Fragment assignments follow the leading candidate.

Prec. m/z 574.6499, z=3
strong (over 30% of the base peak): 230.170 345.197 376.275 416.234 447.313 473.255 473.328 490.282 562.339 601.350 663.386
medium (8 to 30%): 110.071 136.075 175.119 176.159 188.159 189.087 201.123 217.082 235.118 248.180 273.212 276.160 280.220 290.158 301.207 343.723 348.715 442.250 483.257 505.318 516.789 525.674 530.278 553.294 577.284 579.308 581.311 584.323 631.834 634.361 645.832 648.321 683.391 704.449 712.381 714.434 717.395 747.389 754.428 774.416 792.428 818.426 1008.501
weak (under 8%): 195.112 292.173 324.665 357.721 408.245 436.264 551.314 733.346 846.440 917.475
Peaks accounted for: 376.275 -> y1 | 447.313 -> y2 | 562.339 -> y3 | 663.386 -> y4 | 792.428 -> y5 | 1008.501 -> y7 | 601.350 -> b4 | 714.434 -> b5 | 357.721 -> b5++ | 530.278 -> b8++ | 774.416 -> y5-H2O | 584.323 -> b4-NH3 | 292.173 -> b4-H2O++ | 348.715 -> b5-H2O++ | 230.170 -> whole tag
Best hit: ADGK[+229.1629]ISEETDAK[+229.1629], very strong, 99%
Mods: a TMT 6/10/11-plex tag on K4 and a TMT 6/10/11-plex tag on K12
Theoretical neutral mass: 1720.9249 Da
Neutral mass: 1720.928 Da
Residues the ladder does not order: A1-K4, S6-E7

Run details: The origin of the sample is Sus scrofa domesticus. Recorded for this sample: material: lung tissue; tmt mix: control and hydrogen sulfide inhalation lung samples; fraction: fraction 4. The peptides result from digestion with trypsin. Data were collected with HCD fragmentation on Orbitrap Fusion Lumos.